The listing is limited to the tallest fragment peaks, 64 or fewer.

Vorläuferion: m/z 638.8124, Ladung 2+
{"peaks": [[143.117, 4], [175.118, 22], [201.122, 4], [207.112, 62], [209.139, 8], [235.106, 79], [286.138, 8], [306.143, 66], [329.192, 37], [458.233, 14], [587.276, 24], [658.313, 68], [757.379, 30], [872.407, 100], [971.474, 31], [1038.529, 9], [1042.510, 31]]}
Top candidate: AYAVM(ox)HLWNR [0.55]
Observed mass: 1275.610 Da
Peak annotations: 175.12 -> y1 | 872.41 -> y6 | 971.47 -> y7 | 1042.51 -> y8 | 235.11 -> b2 | 306.14 -> b3 | 207.11 -> a2

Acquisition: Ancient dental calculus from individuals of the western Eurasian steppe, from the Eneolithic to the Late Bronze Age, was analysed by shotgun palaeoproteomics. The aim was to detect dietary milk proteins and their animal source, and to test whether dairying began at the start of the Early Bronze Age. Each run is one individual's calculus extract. The sample was digested using trypsin. Instrument | Q Exactive HF.